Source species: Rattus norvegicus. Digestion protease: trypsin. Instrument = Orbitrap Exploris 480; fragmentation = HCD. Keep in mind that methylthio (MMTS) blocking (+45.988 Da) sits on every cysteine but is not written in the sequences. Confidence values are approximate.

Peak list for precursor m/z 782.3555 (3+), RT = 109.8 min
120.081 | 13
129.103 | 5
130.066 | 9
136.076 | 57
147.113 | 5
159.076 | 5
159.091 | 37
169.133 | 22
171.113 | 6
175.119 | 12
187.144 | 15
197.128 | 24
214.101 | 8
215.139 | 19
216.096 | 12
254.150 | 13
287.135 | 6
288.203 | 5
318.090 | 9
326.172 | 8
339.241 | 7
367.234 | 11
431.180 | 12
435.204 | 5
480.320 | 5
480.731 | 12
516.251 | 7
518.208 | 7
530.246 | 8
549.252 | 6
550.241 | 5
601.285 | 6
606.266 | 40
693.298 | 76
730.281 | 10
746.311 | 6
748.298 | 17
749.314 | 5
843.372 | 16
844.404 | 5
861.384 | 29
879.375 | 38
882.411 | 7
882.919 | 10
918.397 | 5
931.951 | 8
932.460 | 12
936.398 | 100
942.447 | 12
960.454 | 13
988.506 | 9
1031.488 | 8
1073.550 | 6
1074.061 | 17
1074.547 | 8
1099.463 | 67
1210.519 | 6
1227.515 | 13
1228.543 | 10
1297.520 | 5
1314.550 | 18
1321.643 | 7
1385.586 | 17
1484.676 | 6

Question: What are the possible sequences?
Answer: LTESPCALVASQYGWSGNMER (confident)

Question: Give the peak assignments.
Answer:
m/z 175.119: y1
m/z 435.204: y3
m/z 606.266: y5
m/z 693.298: y6
m/z 879.375: y7
m/z 936.398: y8
m/z 1099.463: y9
m/z 550.241: y9^2
m/z 1227.515: y10
m/z 1314.550: y11
m/z 1385.586: y12
m/z 215.139: b2
m/z 748.298: b7
m/z 861.384: b8
m/z 960.454: b9
m/z 1031.488: b10
m/z 287.135: y2-NH3
m/z 918.397: y8-H2O
m/z 1297.520: y11-NH3
m/z 197.128: b2-H2O
m/z 326.172: b3-H2O
m/z 730.281: b7-H2O
m/z 843.372: b8-H2O
m/z 942.447: b9-H2O
m/z 187.144: a2
m/z 932.460: a9
m/z 159.076: AS internal
m/z 171.113: VA internal
m/z 216.096: SQ internal
m/z 431.180: PCAL internal
m/z 530.246: PCALV internal
m/z 601.285: PCALVA internal
m/z 136.076: Imm-Y
m/z 159.091: Imm-W

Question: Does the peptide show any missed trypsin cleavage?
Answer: Count: 0.

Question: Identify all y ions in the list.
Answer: y1, y3, y5, y6, y7, y8, y9, y10, y11 and y12.